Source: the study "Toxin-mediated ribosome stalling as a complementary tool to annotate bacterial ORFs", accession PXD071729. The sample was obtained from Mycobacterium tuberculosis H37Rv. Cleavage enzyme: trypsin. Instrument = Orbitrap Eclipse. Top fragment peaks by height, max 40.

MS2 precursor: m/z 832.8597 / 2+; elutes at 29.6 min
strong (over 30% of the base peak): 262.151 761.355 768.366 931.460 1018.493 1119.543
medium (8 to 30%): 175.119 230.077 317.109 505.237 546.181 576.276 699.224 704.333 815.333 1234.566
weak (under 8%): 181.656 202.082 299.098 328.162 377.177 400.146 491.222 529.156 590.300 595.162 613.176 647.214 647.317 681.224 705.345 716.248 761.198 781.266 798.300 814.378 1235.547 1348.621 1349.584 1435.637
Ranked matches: {"NDSNDTSVAGGAAGADSR": 0.99}
Mods: none
Molecular formula: C62H101N23O31
Monoisotopic mass: 1663.7034 Da
Explained intensity: 76%
Bonds covered: 14 of 17
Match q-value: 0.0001
Stretches of unproven order: N1-D2, V8-A9, G14-A15
Marked peaks: 175.119 y1+, 262.151 y2+, 377.177 y3+, 505.237 y5+, 576.276 y6+, 647.317 y7+, 704.333 y8+, 761.355 y9+, 931.460 y11+, 1018.493 y12+, 1119.543 y13+, 1234.566 y14+, 1348.621 y15+, 1435.637 y16+, 230.077 b2+, 317.109 b3+, 546.181 b5+, 814.378 y10-H2O+, 299.098 b3-H2O+, 529.156 b5-NH3+, 716.248 b7-H2O+, 202.082 a2+